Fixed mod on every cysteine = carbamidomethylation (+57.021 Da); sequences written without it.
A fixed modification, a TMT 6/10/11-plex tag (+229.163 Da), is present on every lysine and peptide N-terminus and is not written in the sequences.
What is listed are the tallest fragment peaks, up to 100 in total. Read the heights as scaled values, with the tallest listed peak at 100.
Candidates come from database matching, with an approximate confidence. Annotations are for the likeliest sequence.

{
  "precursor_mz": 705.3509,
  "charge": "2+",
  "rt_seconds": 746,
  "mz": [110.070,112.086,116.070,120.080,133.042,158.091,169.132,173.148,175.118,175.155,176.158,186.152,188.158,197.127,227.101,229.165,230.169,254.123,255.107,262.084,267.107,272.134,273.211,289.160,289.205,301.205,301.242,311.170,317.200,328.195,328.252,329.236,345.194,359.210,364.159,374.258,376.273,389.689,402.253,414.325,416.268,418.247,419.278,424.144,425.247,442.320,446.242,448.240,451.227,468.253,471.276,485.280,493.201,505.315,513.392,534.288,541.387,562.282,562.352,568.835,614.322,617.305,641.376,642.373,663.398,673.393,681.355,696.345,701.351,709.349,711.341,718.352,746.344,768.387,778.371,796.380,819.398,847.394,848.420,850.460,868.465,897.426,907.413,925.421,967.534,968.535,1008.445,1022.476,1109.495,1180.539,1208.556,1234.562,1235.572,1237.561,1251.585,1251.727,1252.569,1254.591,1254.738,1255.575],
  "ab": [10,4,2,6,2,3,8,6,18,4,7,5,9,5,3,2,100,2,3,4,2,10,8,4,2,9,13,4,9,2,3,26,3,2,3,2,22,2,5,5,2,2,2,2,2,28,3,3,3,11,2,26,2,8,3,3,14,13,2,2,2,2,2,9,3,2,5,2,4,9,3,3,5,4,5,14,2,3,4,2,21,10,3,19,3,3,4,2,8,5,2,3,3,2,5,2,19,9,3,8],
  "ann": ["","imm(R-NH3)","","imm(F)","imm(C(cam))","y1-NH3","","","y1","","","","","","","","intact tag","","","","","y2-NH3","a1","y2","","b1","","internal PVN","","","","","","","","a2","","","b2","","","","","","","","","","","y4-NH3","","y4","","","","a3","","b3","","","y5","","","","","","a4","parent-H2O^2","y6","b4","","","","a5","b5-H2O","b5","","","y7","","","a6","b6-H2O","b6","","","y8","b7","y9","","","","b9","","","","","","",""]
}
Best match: ATCFSEPVNR
Probability: 99%
Not ruled out: none in contention
Modified residues: only the fixed ones
Elemental formula: C57[13C]4H97N16[15N]O19S
Calculated monoisotopic mass: 1408.6972 Da
Precursor error: -7.0 ppm
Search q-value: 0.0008
Specificity: one end was not made by the enzyme
Order not shown by the fragments: none

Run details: For digestion, trypsin was used. Fragmentation mode: HCD.